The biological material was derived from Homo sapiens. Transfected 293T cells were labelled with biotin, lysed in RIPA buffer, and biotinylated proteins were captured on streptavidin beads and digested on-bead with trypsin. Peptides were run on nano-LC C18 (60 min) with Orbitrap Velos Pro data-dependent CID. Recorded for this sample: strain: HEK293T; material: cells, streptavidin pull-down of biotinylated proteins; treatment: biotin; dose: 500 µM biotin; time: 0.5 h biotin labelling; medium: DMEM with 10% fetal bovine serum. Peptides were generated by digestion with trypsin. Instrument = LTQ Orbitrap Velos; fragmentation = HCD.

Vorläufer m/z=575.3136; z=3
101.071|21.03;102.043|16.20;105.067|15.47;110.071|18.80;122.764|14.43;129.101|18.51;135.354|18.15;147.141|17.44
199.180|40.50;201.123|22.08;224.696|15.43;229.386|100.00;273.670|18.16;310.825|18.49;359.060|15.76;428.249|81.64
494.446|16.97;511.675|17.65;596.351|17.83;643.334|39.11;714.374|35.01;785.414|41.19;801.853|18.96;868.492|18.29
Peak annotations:
101.071 → a2
129.101 → y1-18
428.249 → y4
643.334 → y6
714.374 → y7
785.414 → y8
868.492 → b9
Suggested sequence: AGELKVVNGAAASQPPSK, probability 0.90
Mods: none
Elemental formula: C74H126N22O25
Monoisotopic mass: 1722.9264 Da
Bond coverage: 5 of 17
Protein: Splicing factor 3B subunit 1 (SF3B1, O75533)
Residues: 178-195
Neutral mass: 1722.919 Da
Residues whose order the peaks leave open: A1-G9, S13-Q14, P15-K18